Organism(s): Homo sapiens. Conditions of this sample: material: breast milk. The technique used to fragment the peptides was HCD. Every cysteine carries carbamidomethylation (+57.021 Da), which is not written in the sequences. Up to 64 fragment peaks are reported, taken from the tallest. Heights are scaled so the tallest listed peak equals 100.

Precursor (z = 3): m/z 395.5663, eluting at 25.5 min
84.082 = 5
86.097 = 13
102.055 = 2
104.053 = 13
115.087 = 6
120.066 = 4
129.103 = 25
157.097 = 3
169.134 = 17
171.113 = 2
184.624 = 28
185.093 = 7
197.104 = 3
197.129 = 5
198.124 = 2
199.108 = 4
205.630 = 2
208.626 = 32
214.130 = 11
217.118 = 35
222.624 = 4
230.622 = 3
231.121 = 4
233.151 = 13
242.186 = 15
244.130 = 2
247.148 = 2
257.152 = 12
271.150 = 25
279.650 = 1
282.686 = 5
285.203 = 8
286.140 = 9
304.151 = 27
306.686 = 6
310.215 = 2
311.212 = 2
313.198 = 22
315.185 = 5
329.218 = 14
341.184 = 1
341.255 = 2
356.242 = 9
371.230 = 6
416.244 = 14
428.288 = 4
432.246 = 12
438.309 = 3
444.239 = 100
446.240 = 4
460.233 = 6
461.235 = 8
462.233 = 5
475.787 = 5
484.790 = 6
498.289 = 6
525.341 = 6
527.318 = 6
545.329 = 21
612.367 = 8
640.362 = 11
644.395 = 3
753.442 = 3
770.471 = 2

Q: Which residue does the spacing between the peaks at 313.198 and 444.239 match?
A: For a gap of 131.041, the match is methionine (M), with residue mass 131.040.

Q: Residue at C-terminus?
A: T, that is, threonine.

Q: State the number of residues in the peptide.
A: Length: 11 residues.

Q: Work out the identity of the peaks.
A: [(84.082, "imm(K-NH3)"), (86.097, "imm(L/I)"), (102.055, "y1-H2O"), (104.053, "imm(M)"), (120.066, "y1"), (157.097, "int(SP-CO)"), (169.134, "int(PV-CO)"), (185.093, "int(SP)"), (197.104, "b2-NH3"), (197.129, "int(PV)"), (199.108, "y2-H2O"), (214.130, "b2"), (217.118, "y2"), (222.624, "b4 2+"), (242.186, "int(LK)"), (271.150, "b5 2+"), (285.203, "a3"), (286.140, "y3-H2O"), (304.151, "y3"), (310.215, "int(PVL)"), (313.198, "b3"), (329.218, "int(LKS)"), (341.255, "int(VLK)"), (371.230, "y7 2+"), (416.244, "a4"), (428.288, "int(VLKS)"), (432.246, "y4"), (438.309, "int(PVLK)"), (444.239, "b4"), (475.787, "b9-H2O 2+"), (484.790, "b9 2+"), (525.341, "int(PVLKS)"), (527.318, "y5-H2O"), (545.329, "y5"), (612.367, "a6"), (640.362, "b6"), (644.395, "y6"), (753.442, "b7")]

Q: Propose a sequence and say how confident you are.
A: GRVMPVLKSPT, 99%

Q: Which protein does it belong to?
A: Beta-casein (CSN2, P05814), residues 112 to 122.

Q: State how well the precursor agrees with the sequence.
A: We calculate m/z 395.5655, so the error is +2.0 ppm.

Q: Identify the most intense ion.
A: At m/z 444.239 the ion is b4, which denotes the first 4 residues (GRVM), charge 1+.